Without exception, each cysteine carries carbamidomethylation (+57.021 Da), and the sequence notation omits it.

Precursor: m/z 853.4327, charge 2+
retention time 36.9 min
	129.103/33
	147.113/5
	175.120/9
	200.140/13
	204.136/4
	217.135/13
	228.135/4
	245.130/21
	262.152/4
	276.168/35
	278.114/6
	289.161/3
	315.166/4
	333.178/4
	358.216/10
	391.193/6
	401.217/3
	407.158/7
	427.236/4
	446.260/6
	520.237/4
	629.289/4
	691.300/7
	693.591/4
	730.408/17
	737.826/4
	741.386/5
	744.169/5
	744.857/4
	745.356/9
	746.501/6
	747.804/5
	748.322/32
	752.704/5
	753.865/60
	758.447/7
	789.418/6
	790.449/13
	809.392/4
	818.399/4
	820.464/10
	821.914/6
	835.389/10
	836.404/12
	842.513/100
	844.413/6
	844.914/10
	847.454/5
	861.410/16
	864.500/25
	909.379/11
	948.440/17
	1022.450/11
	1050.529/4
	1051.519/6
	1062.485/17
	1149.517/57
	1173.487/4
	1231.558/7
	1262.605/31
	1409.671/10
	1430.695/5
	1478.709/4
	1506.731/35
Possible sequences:
1. AKPFLSNSLGGQDDTR [0.99]
Mods: none
Formula: C72H116N22O26
Calculated monoisotopic mass: 1704.8431 Da
Error: +4.5 ppm
From protein: SH3 and PX domain-containing protein 2B (SH3PXD2B, A1X283)
Protein positions: 804-819
Precursor neutral mass: 1704.851 Da
Peaks accounted for: y1 at 175.12; y2 at 276.17; y3 at 391.19; y6 at 691.30; y7 at 748.32; y8 at 861.41; y9 at 948.44; y10 at 1062.49; y11 at 1149.52; y12 at 1262.61; y13 at 1409.67; y14 at 1506.73; y14++ at 753.87; b2 at 200.14; b14 at 1430.70; y14-H2O++ at 744.86; y14-NH3++ at 745.36; b4-NH3 at 427.24; prec-NH3++ at 844.91; int(PF-CO) at 217.14; int(LGG) at 228.14; int(PF) at 245.13; int(LSN) at 315.17; int(PFL) at 358.22

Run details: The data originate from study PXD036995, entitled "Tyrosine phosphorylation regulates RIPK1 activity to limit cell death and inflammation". Sampled organism(s): Homo sapiens. Experimental condition: strain: HEK293T; material: cells; genotype: overexpression of Flag-tagged human RIPK1; treatment: anti-Flag pull-down of Flag-RIPK1; extract: anti-Flag immunoprecipitate, in-gel tryptic digest. Enzyme: trypsin. The spectra come from Orbitrap Fusion, and fragmentation was by HCD.